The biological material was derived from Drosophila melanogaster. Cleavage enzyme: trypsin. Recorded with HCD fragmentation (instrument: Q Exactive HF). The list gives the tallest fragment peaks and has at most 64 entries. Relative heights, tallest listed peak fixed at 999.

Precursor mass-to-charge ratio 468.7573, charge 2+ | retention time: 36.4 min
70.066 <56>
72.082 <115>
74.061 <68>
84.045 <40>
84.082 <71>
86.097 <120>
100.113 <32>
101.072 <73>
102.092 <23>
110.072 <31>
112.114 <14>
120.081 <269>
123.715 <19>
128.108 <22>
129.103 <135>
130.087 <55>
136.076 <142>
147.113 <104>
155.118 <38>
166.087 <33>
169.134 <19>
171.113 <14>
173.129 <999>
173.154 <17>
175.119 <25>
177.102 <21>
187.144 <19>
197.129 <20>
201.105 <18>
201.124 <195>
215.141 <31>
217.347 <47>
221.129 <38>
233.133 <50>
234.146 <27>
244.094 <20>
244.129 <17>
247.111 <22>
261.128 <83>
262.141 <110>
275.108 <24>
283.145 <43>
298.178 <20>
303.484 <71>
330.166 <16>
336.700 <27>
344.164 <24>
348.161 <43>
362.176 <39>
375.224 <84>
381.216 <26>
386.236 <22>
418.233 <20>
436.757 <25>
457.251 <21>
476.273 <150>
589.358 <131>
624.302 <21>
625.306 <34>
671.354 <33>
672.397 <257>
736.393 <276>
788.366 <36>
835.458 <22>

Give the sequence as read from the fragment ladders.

The 2+ precursor at m/z 468.7573 corresponds to a neutral mass of 935.500 Da.

With water plus a proton (19.018) as the starting point, the y ladder from the C-terminus reads:
y1 147.113: +128.095 = K
y2 262.141: +115.028 = D
y3 375.224: +113.083 = L/I
y4 476.273: +101.049 = T
y5 589.358: +113.085 = L/I
y6 736.393: +147.035 = M(+15.99)
y7 835.458: +99.065 = V
Delta (MH+ - last y): 101.05 = T

Here is the b series, read from the N-terminus and starting from a proton (1.007):
b2 201.124: +200.117 = a gap that fits L/I + S, or T + V (order open)
b3 348.161: +147.037 = M(+15.99)

It matches TVM[Oxidation]ITLDK, which is 935.500 Da by calculation. The ladders do not distinguish L from I.

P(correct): 0.99
Peaks accounted for: a2 173.129, y6 736.393, y6-CH4SO 672.397, b2 201.124, y4 476.273, y1-H2O 129.103, y5 589.358, L/I immonium 86.097, V immonium 72.082, y2 262.141, y1 147.113, y3 375.224, int M[Oxidation]I 261.128, K-NH3 immonium 84.082, a1 74.061, y1-NH3 130.087, int M[Oxidation]I-CO 233.133, b3 348.161, int M[Oxidation]IT 362.176, int IT 215.141, prec-CH4SO^2+ 436.757, int M[Oxidation]IT-H2O 344.164, y7-CH4SO^2+ 386.236, int VM[Oxidation] 247.111, y7 835.458, y7^2+ 418.233, int IT-H2O 197.129, int IT-CO 187.144, y2-H2O 244.129, int TLD 330.166